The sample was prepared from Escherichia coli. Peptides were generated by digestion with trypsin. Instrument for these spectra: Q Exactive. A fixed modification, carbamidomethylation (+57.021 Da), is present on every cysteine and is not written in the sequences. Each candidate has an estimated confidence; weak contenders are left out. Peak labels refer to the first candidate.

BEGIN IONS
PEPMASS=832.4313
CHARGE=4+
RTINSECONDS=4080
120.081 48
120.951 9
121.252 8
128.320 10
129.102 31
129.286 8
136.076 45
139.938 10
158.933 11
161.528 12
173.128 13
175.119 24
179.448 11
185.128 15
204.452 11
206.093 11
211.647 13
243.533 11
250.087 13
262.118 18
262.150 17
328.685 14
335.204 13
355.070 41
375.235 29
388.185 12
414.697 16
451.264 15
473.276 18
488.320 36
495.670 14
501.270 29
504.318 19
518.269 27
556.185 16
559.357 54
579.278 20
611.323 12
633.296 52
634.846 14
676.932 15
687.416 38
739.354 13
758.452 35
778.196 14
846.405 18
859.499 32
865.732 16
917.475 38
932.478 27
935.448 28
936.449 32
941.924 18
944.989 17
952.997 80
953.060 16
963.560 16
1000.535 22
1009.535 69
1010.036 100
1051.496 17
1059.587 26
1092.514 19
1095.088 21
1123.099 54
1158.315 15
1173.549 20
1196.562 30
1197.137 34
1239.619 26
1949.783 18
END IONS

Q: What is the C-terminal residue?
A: Arginine (R).

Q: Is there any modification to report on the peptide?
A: No.

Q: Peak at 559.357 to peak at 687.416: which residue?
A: Observed difference: 128.059. Matching residue: glutamine (Q). Residue mass: 128.059.

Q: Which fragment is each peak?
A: 175.119 y(1) +R, 262.150 y(2) +S, 375.235 y(3) +I, 488.320 y(4) +I, 559.357 y(5) +A, 687.416 y(6) +Q, 758.452 y(7) +A, 859.499 y(8) +T, 1059.587 y(10) +AE, 917.475 y(16)²⁺, 952.997 y(17)²⁺ +A, 1009.535 y(18)²⁺ +I, 1123.099 y(21)²⁺ +GGI, 579.278 b(5), 935.448 b(9), 1196.562 b(12) +FGG, 1000.535 y(18)-H2O²⁺, 846.405 b(8)-H2O, 335.204 a(3), 185.128 internal IA, 262.118 internal FN, 120.081 imm. F, 136.076 imm. Y, 936.449 b(9)+i, 1010.036 y(18)²⁺+i

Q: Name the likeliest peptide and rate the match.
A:
#1 AYKTDPTSAFGGIIAFNRELDAETAQAIISR - 99%

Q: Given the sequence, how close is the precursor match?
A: The calculated value is m/z 832.4308, and the resulting error is +0.5 ppm.

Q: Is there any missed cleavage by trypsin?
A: 2 left uncut: after K3 and R18.

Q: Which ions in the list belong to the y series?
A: y1, y2, y3, y4, y5, y6, y7, y8, y10, y16, y17, y18 and y21.

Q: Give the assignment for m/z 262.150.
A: That's y(2) at m/z 262.150, in other words the last 2 residues (SR), charge 1+.